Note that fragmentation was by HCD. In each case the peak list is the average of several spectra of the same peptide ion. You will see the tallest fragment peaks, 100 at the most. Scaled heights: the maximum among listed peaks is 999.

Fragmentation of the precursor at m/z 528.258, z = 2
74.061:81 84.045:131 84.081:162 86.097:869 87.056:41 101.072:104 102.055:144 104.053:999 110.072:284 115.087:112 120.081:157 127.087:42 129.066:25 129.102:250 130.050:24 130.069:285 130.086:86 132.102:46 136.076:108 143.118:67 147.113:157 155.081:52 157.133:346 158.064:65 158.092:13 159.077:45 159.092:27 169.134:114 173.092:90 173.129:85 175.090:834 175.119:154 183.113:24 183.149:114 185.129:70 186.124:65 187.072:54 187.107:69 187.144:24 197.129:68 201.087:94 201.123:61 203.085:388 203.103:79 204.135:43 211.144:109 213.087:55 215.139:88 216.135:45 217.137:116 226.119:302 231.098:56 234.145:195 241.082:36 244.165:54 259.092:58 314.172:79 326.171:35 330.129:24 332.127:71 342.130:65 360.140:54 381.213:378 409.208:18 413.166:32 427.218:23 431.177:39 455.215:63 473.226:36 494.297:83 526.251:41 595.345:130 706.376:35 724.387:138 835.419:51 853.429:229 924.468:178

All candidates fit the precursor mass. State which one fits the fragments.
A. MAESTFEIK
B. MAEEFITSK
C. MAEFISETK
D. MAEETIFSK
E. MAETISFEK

Chosen: D (MAEETIFSK).

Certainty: 0.99
Labelled peaks: 147.113 = y1, 234.145 = y2, 381.213 = y3, 494.297 = y4, 595.345 = y5, 724.387 = y6, 853.429 = y7, 427.218 = y7++, 924.468 = y8, 203.085 = b2, 332.127 = b3, 129.102 = y1-H2O, 130.086 = y1-NH3, 216.135 = y2-H2O, 706.376 = y6-H2O, 835.419 = y7-H2O, 175.090 = a2, 173.092 = AE-CO internal, 187.144 = TI-CO internal, 197.129 = TI-H2O internal, 201.087 = AE internal, 203.103 = ET-CO internal, 213.087 = ET-H2O internal, 215.139 = TI internal, 231.098 = ET internal, 241.082 = EE-H2O internal, 259.092 = EE internal, 330.129 = AEE internal, 342.130 = EET-H2O internal, 360.140 = EET internal, 431.177 = AEET internal, 473.226 = EETI internal, 74.061 = imm T, 84.045 = imm E-H2O, 84.081 = imm K-NH3, 86.097 = imm L/I, 102.055 = imm E, 104.053 = imm M, 120.081 = imm F